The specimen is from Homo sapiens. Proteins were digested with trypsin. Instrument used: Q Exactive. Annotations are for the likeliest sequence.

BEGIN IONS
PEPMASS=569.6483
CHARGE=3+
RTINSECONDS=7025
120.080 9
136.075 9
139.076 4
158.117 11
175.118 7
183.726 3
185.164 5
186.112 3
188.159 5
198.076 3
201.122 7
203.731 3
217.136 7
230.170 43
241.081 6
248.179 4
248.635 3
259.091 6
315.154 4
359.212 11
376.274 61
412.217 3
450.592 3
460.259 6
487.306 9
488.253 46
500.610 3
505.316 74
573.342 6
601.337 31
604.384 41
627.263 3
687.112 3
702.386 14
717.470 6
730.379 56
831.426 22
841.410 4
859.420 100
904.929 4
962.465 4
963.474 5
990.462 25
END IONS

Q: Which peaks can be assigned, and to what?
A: 859.420: b5, 505.316: y2, 376.274: y1, 730.379: b4, 488.253: b2, 230.170: whole tag, 604.384: y3, 601.337: b3, 990.462: b6, 831.426: a5, 702.386: a4, 359.212: b1, 487.306: y2-H2O, 241.081: EE-H2O internal, 259.091: EE internal, 460.259: a2, 717.470: y4, 573.342: a3, 962.465: a6, 841.410: b5-H2O

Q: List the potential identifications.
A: {"(+229.16)-EELEEMLVEK(+229.16)": "almost certain"}

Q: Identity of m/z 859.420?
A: m/z 859.420: b5, the first 5 residues (EELEE), charge 1+.

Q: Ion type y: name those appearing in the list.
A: y1, y2, y3 and y4.

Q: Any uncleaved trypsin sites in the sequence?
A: Zero missed sites.

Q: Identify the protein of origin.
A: Small ribosomal subunit protein uS9m (MRPS9, P82933), residues 203 to 212.